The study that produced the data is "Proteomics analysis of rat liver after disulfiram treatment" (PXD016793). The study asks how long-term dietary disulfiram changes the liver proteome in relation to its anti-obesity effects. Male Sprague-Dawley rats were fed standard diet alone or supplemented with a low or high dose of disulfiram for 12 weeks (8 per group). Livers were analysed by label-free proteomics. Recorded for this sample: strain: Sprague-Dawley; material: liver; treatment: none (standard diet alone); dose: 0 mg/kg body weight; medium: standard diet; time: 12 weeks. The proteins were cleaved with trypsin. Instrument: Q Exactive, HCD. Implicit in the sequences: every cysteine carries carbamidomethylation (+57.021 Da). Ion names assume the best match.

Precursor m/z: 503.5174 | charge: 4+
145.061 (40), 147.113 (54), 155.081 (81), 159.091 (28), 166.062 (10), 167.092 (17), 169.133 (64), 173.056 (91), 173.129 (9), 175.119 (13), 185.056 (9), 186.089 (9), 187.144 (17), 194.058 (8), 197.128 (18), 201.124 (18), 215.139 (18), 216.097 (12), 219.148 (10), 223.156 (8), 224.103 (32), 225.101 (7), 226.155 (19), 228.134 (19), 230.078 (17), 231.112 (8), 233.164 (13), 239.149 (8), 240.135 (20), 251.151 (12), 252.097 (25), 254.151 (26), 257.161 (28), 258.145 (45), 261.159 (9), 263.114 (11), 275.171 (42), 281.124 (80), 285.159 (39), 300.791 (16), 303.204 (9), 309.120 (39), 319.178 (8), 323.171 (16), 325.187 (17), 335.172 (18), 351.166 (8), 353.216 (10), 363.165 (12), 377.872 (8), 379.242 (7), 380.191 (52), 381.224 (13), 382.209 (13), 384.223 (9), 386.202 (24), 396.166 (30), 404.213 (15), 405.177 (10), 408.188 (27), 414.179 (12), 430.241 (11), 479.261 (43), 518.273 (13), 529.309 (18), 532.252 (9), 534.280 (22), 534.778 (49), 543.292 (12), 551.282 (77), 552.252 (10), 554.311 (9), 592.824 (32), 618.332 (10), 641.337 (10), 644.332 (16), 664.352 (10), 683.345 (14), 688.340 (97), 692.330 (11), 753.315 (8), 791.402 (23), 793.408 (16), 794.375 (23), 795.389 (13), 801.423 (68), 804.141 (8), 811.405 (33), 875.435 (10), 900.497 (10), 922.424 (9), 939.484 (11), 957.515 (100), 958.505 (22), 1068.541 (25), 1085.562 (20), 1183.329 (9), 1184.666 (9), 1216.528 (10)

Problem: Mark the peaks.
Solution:
y1	147.113
y2	275.171
y3	404.213
y4	551.282
y5	688.340
y6	801.423
y7	900.497
y8	957.515
y8^2+	479.261
y9^2+	543.292
y10^2+	592.824
y2-H2O	257.161
y2-NH3	258.145
y3-H2O	386.202
y9-NH3	1068.541
y9-H2O^2+	534.280
y9-NH3^2+	534.778
internal-GDG	230.078
internal-GPV	254.151
internal-PVQ	325.187
internal-GPVQ	382.209
internal-VQGV	384.223
internal-HFE-H2O	396.166
internal-FEQ	405.177
internal-HFE	414.179

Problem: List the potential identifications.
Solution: CVLKGDGPVQGVIHFEQK
Reliability: secure

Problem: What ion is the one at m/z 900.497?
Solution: Ion y7 is the peak at m/z 900.497: the last 7 residues (VIHFEQK), charge 1+.